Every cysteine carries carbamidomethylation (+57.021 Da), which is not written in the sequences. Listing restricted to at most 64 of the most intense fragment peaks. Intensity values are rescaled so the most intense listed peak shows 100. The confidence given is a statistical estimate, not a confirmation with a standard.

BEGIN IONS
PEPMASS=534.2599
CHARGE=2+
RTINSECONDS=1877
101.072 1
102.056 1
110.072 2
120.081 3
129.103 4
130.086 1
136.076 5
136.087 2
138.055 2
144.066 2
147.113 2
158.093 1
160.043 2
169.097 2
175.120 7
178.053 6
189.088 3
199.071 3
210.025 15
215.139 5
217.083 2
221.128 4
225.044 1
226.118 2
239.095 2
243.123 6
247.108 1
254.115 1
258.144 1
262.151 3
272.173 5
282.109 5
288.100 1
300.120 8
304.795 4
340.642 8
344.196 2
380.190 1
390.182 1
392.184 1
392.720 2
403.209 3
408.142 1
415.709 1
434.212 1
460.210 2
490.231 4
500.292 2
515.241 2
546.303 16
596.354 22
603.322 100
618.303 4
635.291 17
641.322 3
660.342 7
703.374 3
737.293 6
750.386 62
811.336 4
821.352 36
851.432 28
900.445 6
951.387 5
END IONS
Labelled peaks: 175.120: y1, 262.151: y2, 546.303: y5, 603.322: y6, 750.386: y7, 851.432: y8, 217.083: b2, 158.093: y1-NH3, 344.196: y3-NH3, 199.071: b2-H2O, 300.120: b3-H2O, 189.088: a2, 101.072: Q immonium, 120.081: F immonium
Best match: DTTFGGQVSR
Certainty: confident, 99%
Alternatives: none
Mods: none; Formula: C44H70N14O17; Cleavages seen: 6 of 9; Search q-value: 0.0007; Taxon: Chlamydomonas reinhardtii; Precursor neutral mass: 1066.505 Da

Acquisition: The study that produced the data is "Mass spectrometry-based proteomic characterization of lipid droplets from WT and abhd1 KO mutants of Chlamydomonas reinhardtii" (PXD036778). The sample analysed here came from Chlamydomonas reinhardtii. Experimental condition: material: isolated lipid droplets; treatment: nitrogen starvation; genotype: abhd1-2 knockout. The proteins underwent trypsin digestion. The experiment used Q Exactive HF as its mass spectrometer.